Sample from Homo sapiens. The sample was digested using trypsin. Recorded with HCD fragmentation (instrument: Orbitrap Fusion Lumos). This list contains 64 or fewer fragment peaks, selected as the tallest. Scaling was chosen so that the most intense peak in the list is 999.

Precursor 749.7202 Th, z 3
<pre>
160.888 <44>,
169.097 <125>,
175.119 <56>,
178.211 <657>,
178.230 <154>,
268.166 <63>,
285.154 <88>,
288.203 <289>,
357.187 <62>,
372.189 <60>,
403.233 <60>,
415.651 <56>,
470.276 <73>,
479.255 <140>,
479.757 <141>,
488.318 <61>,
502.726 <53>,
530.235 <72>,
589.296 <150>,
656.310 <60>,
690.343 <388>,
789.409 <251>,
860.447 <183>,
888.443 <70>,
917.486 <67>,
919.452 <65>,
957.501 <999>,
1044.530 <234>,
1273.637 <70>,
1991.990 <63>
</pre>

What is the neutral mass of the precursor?
(m/z − 1.00728) × 3 = 2246.139 Da.

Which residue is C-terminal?
R (arginine).

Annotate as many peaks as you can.
* 169.097 = internal PA
* 175.119 = y1
* 268.166 = internal PAV
* 285.154 = internal IGN
* 288.203 = y2
* 357.187 = internal NK[GG]
* 372.189 = internal GNLS
* 403.233 = y3
* 470.276 = internal NK[GG]L
* 479.255 = y9++
* 479.757 = y9++ iso1
* 530.235 = b3
* 589.296 = y5
* 690.343 = y6
* 789.409 = y7
* 860.447 = y8
* 957.501 = y9
* 1044.530 = y10
* 1273.637 = b10-NH3

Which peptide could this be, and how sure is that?
[Acetyl]-MNK[GG]LYIGNLSPAVTADDLR [high]

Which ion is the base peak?
m/z 957.501, ion y9, the last 9 residues (PAVTADDLR), charge 1+.

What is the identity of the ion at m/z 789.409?
m/z 789.409 is assigned as y7, that is, the last 7 residues (VTADDLR), charge 1+.

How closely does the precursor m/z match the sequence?
The m/z calculates to 749.7194, so the error is +1.0 ppm.

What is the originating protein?
Insulin-like growth factor 2 mRNA-binding protein 2 (IGF2BP2, Q9Y6M1), residues 2 to 20.